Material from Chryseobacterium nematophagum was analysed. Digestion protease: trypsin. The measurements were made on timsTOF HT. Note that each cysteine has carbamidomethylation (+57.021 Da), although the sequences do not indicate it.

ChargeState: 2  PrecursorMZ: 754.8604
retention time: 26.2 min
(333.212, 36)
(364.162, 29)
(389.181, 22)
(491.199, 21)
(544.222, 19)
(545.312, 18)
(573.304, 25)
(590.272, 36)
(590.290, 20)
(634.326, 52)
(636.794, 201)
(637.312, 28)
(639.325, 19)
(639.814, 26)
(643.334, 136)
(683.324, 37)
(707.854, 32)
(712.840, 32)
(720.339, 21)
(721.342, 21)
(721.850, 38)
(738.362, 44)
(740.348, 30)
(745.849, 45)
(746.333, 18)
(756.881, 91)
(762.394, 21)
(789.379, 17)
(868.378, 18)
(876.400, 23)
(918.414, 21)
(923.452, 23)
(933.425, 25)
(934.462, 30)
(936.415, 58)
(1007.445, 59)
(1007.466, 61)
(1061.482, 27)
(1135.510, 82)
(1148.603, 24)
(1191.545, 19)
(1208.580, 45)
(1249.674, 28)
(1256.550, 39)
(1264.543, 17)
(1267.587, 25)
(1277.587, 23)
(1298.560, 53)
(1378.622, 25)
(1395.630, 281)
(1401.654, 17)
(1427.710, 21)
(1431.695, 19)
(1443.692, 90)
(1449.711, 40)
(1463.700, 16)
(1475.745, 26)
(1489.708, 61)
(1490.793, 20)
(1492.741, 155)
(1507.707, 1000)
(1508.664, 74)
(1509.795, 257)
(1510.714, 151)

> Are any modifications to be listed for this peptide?
No modification to report.

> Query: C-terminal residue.
It is lysine (K).

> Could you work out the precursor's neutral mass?
Result 1507.706 Da; calc: (m/z − 1.00728) × 2.

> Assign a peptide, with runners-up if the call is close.
IPYQASEEETDVK (0.99)

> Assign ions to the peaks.
b5 at 573.304; y6 at 720.339; p-H2O^2 at 745.849; p-NH3^2 at 746.333; b7 at 789.379; b8 at 918.414; y8 at 936.415; y9 at 1007.445; y10 at 1135.510; y11 at 1298.560; y12-NH3 at 1378.622; y12 at 1395.630

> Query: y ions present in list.
y6, y8, y9, y10, y11 and y12.

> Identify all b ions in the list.
b5, b7 and b8.